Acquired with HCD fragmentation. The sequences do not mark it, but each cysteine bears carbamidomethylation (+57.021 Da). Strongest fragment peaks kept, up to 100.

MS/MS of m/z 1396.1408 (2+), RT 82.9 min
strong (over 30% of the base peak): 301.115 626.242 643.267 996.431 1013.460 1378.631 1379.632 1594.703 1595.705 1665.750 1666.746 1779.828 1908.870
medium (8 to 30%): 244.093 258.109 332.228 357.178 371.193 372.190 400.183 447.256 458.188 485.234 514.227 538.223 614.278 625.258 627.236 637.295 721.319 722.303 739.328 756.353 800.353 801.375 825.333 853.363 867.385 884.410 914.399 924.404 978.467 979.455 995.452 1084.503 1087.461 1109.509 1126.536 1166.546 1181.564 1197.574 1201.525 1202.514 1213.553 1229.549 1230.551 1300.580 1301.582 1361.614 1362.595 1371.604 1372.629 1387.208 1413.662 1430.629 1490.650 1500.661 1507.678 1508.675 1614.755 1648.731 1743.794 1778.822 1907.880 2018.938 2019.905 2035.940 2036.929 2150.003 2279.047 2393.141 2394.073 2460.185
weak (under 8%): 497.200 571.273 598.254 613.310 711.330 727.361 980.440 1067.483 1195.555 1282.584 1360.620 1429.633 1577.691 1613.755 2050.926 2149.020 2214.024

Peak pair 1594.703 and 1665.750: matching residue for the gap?
The interval measures 71.047 and matches alanine (A), residue mass 71.037.

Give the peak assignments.
internal NE (244.093) | internal QE (258.109) | b3 (301.115) | internal NEL (357.178) | internal ELQ (371.193) | a4 (372.190) | b4 (400.183) | internal DVNE (458.188) | internal NELQ (485.234) | b5-NH3 (497.200) | b5 (514.227) | internal PDSTH (538.223) | b6-H2O (625.258) | b6-NH3 (626.242) | internal PDSTHV (637.295) | b6 (643.267) | b7-NH3 (739.328) | b7 (756.353) | b8-NH3 (867.385) | b8 (884.410) | y8 (978.467) | b9-H2O (995.452) | b9-NH3 (996.431) | b9 (1013.460) | b10-NH3 (1109.509) | b10 (1126.536) | y10 (1166.546) | b11 (1197.574) | b22^2+ (1213.553) | y12-H2O (1360.620) | y12-NH3 (1361.614) | y12 (1378.631) | y12 M+1 (1379.632) | b13 (1413.662) | y13-NH3 (1490.650) | y13 (1507.678) | y13 M+1 (1508.675) | y14-NH3 (1577.691) | y14 (1594.703) | y14 M+1 (1595.705) | y15-NH3 (1648.731) | y15 (1665.750) | y15 M+1 (1666.746) | y16 (1778.822) | y16 M+1 (1779.828) | y17 (1907.880) | y18 (2035.940) | y18 M+1 (2036.929) | y19 (2149.020)

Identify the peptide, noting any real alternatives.
NADVNELQEIASEPDSTHVYNVAEF 99%

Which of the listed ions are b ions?
b3, b4, b5, b6, b7, b8, b9, b10, b11, b13 and b22.

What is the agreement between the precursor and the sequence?
We calculate m/z 1396.1383, so the error is +1.8 ppm.

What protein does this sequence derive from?
Collagen alpha-1(XIV) chain (COL14A1, Q05707), residues 296 to 320.